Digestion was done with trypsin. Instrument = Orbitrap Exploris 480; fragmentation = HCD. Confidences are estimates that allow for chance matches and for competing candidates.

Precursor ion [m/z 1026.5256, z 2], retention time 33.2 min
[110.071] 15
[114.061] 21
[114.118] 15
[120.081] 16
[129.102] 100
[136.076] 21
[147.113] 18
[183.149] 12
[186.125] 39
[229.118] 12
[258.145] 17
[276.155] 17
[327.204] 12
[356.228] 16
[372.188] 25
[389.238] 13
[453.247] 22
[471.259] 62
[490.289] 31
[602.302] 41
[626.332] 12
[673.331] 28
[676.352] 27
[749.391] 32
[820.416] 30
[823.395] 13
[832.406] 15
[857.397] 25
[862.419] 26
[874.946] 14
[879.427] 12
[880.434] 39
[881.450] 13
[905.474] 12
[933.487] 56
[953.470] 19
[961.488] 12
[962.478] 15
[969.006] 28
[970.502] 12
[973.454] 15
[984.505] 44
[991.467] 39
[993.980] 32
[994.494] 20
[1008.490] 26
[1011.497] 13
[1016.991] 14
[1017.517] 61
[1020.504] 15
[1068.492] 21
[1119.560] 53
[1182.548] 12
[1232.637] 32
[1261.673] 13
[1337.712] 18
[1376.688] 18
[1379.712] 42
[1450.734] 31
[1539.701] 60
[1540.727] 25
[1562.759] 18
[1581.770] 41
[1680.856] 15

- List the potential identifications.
  DAGKVMAFIKEADADTIEK, confident

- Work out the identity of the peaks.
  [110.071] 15 ?
[114.061] 21 ?
[114.118] 15 ?
[120.081] 16 F immonium
[129.102] 100 y1-H2O
[136.076] 21 ?
[147.113] 18 y1
[183.149] 12 ?
[186.125] 39 GK internal
[229.118] 12 ?
[258.145] 17 y2-H2O
[276.155] 17 y2
[327.204] 12 ?
[356.228] 16 AGKV internal
[372.188] 25 b4
[389.238] 13 y3
[453.247] 22 b5-H2O
[471.259] 62 b5
[490.289] 31 y4
[602.302] 41 b6
[626.332] 12 ?
[673.331] 28 b7
[676.352] 27 y6
[749.391] 32 ?
[820.416] 30 b8
[823.395] 13 b16-H2O²⁺
[832.406] 15 b16²⁺
[857.397] 25 ?
[862.419] 26 y8
[874.946] 14 ?
[879.427] 12 ?
[880.434] 39 b17-NH3²⁺
[881.450] 13 ?
[905.474] 12 ?
[933.487] 56 b9
[953.470] 19 b18²⁺
[961.488] 12 ?
[962.478] 15 ?
[969.006] 28 y18²⁺
[970.502] 12 ?
[973.454] 15 y9-H2O
[984.505] 44 ?
[991.467] 39 y9
[993.980] 32 ?
[994.494] 20 ?
[1008.490] 26 ?
[1011.497] 13 ?
[1016.991] 14 ?
[1017.517] 61 p-H2O²⁺
[1020.504] 15 ?
[1068.492] 21 ?
[1119.560] 53 y10
[1182.548] 12 ?
[1232.637] 32 y11
[1261.673] 13 b12
[1337.712] 18 ?
[1376.688] 18 b13
[1379.712] 42 y12
[1450.734] 31 y13
[1539.701] 60 ?
[1540.727] 25 ?
[1562.759] 18 b15
[1581.770] 41 y14
[1680.856] 15 y15

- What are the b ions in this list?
  b4, b5, b6, b7, b8, b9, b12, b13, b15, b16 and b18.

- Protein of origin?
  Valine--tRNA ligase (valS, Q6LZP0, Methanococcus maripaludis), residues 820 to 838.

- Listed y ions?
  y1, y2, y3, y4, y6, y8, y9, y10, y11, y12, y13, y14, y15 and y18.